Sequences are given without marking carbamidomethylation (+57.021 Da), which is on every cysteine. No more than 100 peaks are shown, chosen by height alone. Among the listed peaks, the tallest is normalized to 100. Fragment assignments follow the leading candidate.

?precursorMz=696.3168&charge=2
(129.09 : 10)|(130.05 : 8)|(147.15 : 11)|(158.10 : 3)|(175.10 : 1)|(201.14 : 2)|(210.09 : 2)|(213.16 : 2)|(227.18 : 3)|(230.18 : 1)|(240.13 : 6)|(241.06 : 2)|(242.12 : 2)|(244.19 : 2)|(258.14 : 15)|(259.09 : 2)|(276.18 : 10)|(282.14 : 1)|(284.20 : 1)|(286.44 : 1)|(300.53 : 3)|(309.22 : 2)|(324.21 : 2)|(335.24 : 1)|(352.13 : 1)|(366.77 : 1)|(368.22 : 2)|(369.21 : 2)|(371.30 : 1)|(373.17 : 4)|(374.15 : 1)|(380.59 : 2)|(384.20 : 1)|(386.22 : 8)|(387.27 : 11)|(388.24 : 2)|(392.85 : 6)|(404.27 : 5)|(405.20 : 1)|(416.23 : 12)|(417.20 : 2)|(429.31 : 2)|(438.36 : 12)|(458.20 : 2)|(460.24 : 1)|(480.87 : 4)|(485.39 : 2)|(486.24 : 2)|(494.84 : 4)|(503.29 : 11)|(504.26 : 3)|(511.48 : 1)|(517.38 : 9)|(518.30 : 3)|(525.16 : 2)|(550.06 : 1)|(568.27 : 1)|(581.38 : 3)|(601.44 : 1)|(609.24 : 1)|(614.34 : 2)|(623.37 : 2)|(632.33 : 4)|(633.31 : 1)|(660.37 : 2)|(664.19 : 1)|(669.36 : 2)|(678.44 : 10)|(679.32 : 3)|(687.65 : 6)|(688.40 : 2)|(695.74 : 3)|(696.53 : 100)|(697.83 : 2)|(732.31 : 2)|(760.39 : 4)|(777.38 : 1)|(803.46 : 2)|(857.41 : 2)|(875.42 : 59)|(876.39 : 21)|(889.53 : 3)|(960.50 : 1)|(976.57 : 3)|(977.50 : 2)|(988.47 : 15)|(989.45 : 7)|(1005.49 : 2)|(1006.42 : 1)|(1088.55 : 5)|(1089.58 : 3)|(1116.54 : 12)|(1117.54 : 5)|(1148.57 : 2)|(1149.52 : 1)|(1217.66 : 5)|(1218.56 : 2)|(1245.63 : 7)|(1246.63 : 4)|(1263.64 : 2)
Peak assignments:
y1 +K 147.15
y2 +E 276.18
y3 +Q 404.27
y4 +I 517.38
y5 +D 632.33
y7 +PC 889.53
y8 +S 976.57
y10 +GD 1148.57
b2 +SR 244.19
b4 +GD 416.23
b5 +S 503.29
b7 +PC 760.39
b8 +D 875.42
b8++ 438.36
b9 +I 988.47
b10 +Q 1116.54
b11 +E 1245.63
y1-H2O 129.09
y2-H2O 258.14
y3-H2O 386.22
y3-NH3 387.27
y5-H2O 614.34
b2-NH3 227.18
b3-NH3 284.20
b5-NH3 486.24
b8-H2O 857.41
a9 960.50
a10 1088.55
prec-H2O++ 687.65
y3 isotope 405.20
b4 isotope 417.20
b5 isotope 504.26
y4 isotope 518.30
y5 isotope 633.31
b8 isotope 876.39
y8 isotope 977.50
b9 isotope 989.45
b10 isotope 1117.54
y10 isotope 1149.52
b11 isotope 1246.63
Possible sequences:
1. SRGDSPCDIQEK [0.99]
Modifications: only the fixed ones | Calculated mass: 1390.6147 Da | Mass error: +3.1 ppm | Cleavages seen: 8 of 11 | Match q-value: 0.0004 | Species: Trypanosoma brucei | Observed mass: 1390.619 Da | Order taken from the database: S1-R2, G3-D4, P6-C7

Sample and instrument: The biological source of the sample is Trypanosoma brucei. Recorded for this sample: strain: procyclic form 29-13; material: mitochondrial extract; extract: streptavidin pulldown of biotinylated proteins; genotype: RESC8-TurboID, RESC14 RNAi. Digestion: trypsin. Instrument = Orbitrap Fusion Lumos; fragmentation = HCD. Expect fragment mass errors of up to 0.5 m/z.